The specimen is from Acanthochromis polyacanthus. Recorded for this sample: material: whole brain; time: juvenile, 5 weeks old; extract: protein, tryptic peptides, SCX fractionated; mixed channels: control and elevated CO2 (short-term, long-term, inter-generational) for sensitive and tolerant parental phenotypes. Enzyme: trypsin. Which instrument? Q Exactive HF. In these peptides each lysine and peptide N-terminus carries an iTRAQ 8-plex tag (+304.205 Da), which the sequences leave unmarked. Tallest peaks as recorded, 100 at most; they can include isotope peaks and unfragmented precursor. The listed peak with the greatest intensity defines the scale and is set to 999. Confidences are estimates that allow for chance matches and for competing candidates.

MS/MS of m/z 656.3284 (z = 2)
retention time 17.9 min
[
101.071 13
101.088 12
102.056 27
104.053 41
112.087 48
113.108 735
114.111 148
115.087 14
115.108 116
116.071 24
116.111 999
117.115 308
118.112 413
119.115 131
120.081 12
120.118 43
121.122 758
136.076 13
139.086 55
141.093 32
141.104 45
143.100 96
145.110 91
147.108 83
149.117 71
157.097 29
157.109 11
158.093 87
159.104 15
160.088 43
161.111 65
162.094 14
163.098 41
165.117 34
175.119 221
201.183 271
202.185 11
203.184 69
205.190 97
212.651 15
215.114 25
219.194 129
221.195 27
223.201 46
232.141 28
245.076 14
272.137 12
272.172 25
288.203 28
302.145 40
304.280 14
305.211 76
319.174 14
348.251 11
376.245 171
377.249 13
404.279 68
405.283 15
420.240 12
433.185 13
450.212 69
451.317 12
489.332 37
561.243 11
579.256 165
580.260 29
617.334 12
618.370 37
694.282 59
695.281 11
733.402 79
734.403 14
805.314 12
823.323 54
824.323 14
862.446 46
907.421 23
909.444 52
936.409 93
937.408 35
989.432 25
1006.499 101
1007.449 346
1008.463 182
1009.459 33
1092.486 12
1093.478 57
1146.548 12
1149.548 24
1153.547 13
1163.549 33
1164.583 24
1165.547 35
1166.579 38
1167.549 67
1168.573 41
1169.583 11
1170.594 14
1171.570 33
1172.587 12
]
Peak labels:
175.119,y1
232.141,y2
319.174,y3
450.212,y4
579.256,y5
694.282,y6
823.323,y7
936.409,y8
376.245,b1
489.332,b2
618.370,b3
733.402,b4
862.446,b5
157.109,y1-18
158.093,y1-17
215.114,y2-17
302.145,y3-17
433.185,y4-17
561.243,y5-18
805.314,y7-18
348.251,a1
102.056,Imm-E
104.053,Imm-M
112.087,Imm-R-17
305.211,whole tag
113.108,reporter
114.111,reporter
115.108,reporter
116.111,reporter
117.115,reporter
118.112,reporter
119.115,reporter
120.118,reporter
121.122,reporter
377.249,b1 13C
580.260,y5 13C
695.281,y6 13C
734.403,b4 13C
824.323,y7 13C
937.408,y8 13C
Matches:
1. ALEDEMSGR (secure, 99%)
Mass error: -1.6 ppm
Bonds covered: 8 of 8
Neutral mass: 1310.642 Da
Residues the ladder does not order: none